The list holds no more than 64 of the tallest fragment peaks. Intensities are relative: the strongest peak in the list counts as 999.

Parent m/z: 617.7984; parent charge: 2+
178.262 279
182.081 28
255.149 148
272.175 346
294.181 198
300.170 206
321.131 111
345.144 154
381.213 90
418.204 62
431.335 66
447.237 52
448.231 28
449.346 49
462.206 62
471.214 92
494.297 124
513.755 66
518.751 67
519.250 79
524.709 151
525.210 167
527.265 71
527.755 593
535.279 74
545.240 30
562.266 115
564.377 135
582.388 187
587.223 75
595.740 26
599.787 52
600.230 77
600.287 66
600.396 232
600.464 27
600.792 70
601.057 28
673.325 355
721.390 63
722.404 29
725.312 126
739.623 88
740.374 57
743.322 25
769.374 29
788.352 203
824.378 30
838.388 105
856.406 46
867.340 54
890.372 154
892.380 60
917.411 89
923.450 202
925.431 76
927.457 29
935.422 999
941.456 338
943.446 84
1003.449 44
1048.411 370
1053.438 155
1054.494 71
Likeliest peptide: WIFDGPTGEGR (confident)
PTMs: none
Monoisotopic mass: 1233.5778 Da
Source protein: WD repeat-containing protein 36 (WDR36, Q8NI36)
Measured neutral mass: 1233.582 Da
Ion assignments: 272.175 a2 | 300.170 b2 | 418.204 y4 | 447.237 b3 | 519.250 y5 | 562.266 b4 | 673.325 y7 | 788.352 y8 | 917.411 y9-H2O | 935.422 y9 | 1003.449 b9

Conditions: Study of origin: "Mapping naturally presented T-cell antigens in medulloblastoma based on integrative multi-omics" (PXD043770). The sample material stems from Homo sapiens. Sample conditions: material: brain tumor tissue; clinical group: medulloblastoma; extract: HLA class I immunoprecipitation (W6/32). The samples were not digested with a protease. MS instrument: Orbitrap Fusion Lumos | fragmentation: CID.